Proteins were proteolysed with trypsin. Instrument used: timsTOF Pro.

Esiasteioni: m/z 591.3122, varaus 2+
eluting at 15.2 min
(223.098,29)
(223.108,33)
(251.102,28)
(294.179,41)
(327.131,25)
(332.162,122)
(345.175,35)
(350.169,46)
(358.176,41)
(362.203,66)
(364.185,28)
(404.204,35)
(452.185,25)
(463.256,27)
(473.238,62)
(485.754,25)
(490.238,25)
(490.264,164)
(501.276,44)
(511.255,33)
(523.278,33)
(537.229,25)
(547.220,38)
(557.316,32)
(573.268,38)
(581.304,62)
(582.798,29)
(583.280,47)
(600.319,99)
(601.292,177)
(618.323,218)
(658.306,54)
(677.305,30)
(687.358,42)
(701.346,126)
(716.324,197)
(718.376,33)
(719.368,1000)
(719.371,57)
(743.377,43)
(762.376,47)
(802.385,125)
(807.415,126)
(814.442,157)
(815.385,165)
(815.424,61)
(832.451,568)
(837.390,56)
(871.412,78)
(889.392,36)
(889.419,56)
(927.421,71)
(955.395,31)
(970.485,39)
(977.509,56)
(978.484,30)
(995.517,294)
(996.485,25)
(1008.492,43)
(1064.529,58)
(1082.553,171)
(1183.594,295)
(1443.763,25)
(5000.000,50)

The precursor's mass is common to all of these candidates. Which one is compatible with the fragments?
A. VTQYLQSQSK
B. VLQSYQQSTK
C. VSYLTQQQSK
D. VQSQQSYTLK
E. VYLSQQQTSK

C.

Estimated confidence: secure, 99%
Marked peaks: y3 = 362.203; y4 = 490.264; y5 = 618.323; y6 = 719.368; y7 = 832.451; y8 = 995.517; y9 = 1082.553; b3 = 350.169; b4 = 463.256; y3-NH3 = 345.175; y4-NH3 = 473.238; y5-H2O = 600.319; y5-NH3 = 601.292; y7-H2O = 814.442; y7-NH3 = 815.424; y8-H2O = 977.509; y8-NH3 = 978.484; y9-H2O = 1064.529; b3-H2O = 332.162; precursor-NH3 2+ = 582.798; int SY-CO = 223.108; int SY = 251.102; int SYL = 364.185